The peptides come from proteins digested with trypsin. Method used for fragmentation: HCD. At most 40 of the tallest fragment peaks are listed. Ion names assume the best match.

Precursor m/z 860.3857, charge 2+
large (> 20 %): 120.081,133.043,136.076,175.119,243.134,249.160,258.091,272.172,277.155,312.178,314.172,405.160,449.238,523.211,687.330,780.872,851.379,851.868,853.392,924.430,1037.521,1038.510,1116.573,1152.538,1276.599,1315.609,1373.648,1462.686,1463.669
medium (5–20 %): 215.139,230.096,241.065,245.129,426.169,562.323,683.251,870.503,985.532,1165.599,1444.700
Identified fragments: 175.119 y1 +R, 312.178 y2 +H, 449.238 y3 +H, 562.323 y4 +L, 853.392 y6 +C[+57.0215]M, 924.430 y7 +A, 1037.521 y8 +I, 1152.538 y9 +D, 1315.609 y10 +Y, 1462.686 y11 +F, 258.091 b2 +C[+57.0215]P, 405.160 b3 +F, 683.251 b5 +YD, 133.043 a1, 230.096 a2, 851.379 p-H2O 2+, 851.868 p-NH3 2+, 245.129 int. PF, 426.169 int. FYD, 120.081 imm F, 136.076 imm Y
Likeliest peptide: C[+57.0215]PFYDIAC[+57.0215]MLHHR, 99%
PTMs: carbamidomethylation on C1 and carbamidomethylation on C8 | Chemical formula: C75H110N22O19S3 | Mass error: +5.2 ppm | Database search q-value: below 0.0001